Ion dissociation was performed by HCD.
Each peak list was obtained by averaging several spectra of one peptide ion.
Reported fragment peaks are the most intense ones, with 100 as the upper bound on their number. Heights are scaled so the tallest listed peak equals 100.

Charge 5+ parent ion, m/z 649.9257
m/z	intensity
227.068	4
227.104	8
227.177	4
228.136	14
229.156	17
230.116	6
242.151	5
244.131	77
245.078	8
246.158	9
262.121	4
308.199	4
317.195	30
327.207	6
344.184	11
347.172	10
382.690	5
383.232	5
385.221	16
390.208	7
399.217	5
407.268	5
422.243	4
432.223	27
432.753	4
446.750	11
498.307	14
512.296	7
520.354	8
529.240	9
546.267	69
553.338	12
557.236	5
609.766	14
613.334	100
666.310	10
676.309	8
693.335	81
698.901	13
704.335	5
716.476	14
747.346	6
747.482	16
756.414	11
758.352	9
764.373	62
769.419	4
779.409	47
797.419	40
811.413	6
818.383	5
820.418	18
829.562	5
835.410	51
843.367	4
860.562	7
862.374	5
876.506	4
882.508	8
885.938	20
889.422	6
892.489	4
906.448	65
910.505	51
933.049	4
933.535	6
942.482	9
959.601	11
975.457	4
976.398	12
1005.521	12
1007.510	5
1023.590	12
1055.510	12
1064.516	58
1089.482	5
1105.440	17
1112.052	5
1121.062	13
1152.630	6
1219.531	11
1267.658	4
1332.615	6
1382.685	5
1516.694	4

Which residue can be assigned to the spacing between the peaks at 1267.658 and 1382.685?
For a gap of 115.027, the match is aspartate (D), with residue mass 115.027.

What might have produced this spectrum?
RVEIDPSLLEDDKEMLEDLVAAAFNDAAR 99%

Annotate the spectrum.
- 227.068: internal ED-H2O
- 227.177: internal LL
- 242.151: internal VAA
- 244.131: internal DK
- 245.078: internal ED
- 246.158: y2+
- 262.121: internal FN
- 317.195: y3+
- 347.172: y6++
- 382.690: y7++
- 385.221: b3+
- 390.208: b7-H2O++
- 399.217: b7++
- 432.223: y4+
- 446.750: b8-H2O++
- 498.307: b4+
- 512.296: b9++
- 529.240: y5-NH3+
- 546.267: y5+
- 613.334: b5+
- 676.309: y6-NH3+
- 693.335: y6+
- 747.346: y7-NH3+
- 764.373: y7+
- 769.419: a7+
- 779.409: b7-H2O+
- 797.419: b7+
- 811.413: b14-H2O++
- 818.383: y8-NH3+
- 820.418: b14++
- 835.410: y8+
- 882.508: a8+
- 885.938: b15++
- 889.422: y9-NH3+
- 892.489: b8-H2O+
- 906.448: y9+
- 910.505: b8+
- 942.482: b16++
- 1005.521: y10+
- 1023.590: b9+
- 1055.510: b18-H2O++
- 1064.516: b18++
- 1121.062: b19++
- 1152.630: b10+
- 1267.658: b11+
- 1382.685: b12+

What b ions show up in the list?
b3, b4, b5, b7, b8, b9, b10, b11, b12, b14, b15, b16, b18 and b19.

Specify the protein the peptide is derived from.
Nucleoid-associated protein YbaB (ybaB, P0A8B5), residues 54 to 82.